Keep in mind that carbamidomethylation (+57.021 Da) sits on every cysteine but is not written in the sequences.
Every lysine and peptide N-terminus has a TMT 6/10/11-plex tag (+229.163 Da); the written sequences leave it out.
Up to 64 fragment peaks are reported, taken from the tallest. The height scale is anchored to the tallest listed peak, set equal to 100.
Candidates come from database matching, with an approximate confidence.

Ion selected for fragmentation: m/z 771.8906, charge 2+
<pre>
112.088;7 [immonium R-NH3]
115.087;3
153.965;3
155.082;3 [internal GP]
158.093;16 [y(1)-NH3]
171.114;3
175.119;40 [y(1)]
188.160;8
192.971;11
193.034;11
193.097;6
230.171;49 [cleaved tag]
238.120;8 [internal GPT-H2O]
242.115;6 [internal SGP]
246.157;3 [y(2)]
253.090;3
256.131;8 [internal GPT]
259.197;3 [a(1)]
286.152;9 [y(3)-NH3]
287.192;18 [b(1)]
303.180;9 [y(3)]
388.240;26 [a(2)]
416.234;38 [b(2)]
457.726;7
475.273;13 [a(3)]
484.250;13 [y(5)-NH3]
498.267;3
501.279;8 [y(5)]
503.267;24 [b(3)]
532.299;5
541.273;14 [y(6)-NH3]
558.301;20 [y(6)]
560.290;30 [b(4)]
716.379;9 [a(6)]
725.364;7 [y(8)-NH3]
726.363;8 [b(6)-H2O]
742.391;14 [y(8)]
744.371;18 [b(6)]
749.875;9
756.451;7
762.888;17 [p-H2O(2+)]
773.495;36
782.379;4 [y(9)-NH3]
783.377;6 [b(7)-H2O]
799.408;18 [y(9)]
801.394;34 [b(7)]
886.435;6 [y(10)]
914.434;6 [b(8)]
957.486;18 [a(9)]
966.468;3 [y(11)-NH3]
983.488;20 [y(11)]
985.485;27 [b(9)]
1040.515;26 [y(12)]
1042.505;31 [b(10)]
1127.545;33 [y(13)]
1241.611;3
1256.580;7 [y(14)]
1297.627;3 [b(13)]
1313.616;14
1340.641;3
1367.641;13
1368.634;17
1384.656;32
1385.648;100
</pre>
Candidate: GESGPSGP(ox)AGPTGAR (good, 90%)
Mods: oxidation on P8 | Calculated monoisotopic mass: 1541.7637 Da | Error: +1.9 ppm | Intensity explained: 69% | Backbone bonds with an ion: 13 of 14 | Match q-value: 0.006 | Protein match: Collagen alpha-1(I) chain (COL1A1, P02452) | Protein's organism: Homo sapiens | Neutral mass: 1541.767 Da | Order not shown by the fragments: P11-T12

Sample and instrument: The sample was taken from Homo sapiens. Sample details: run type: fraction series; material: synovial tissue; mixed groups: rheumatoid arthritis pools and osteoarthritis pools; extract: high pH reversed-phase peptide fraction. The proteins had been digested by trypsin. Instrument: Q Exactive, HCD.